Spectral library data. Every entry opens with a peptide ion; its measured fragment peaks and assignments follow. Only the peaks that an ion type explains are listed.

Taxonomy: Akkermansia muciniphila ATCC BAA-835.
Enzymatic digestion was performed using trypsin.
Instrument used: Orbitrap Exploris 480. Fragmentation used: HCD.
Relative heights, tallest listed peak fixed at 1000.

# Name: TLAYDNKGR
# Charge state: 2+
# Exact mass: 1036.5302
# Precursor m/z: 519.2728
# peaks
(136.0749,132) "Y immonium"
(175.1189,482) "y1"
(187.1441,815) "a2"
(215.1392,319) "b2"
(376.6862,132) "y6²⁺"
(412.2066,330) "y7²⁺"
(589.3049,258) "y5"
(752.3691,404) "y6"
(823.4060,1000) "y7"
How sure: 99%

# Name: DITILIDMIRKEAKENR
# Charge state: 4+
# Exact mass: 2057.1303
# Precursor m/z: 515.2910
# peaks
(102.0551,34) "E immonium"
(175.1197,60) "y1"
(187.1441,562) "int IT-CO"
(197.1289,27) "int IT-H2O"
(199.1805,146) "int IL-CO"
(201.1233,942) "a2"
(215.1393,268) "int IT"
(227.1755,63) "int IL"
(229.1184,157) "b2"
(289.1628,75) "y2"
(309.1721,28) "y5²⁺"
(312.1541,61) "b3-H2O"
(328.2243,76) "int ITI"
(330.1638,61) "b3"
(418.2034,22) "y3"
(425.2359,26) "b4-H2O"
(425.5737,36) "y10³⁺"
(463.9120,30) "y11³⁺"
(501.6102,99) "y12³⁺"
(510.7817,32) "p-H2O⁴⁺"
(539.3027,330) "y13³⁺"
(572.3344,47) "y9²⁺"
(577.0007,54) "y14³⁺"
(610.6815,86) "y15³⁺"
(617.3354,42) "y5"
(637.8527,155) "y10²⁺"
(686.8558,46) "y11-NH3²⁺"
(695.3668,564) "y11²⁺"
(743.3901,32) "y12-NH3²⁺"
(751.9099,572) "y12²⁺"
(799.9423,51) "y13-NH3²⁺"
(808.4513,1000) "y13²⁺"
(864.9951,28) "y14²⁺"
How sure: 99%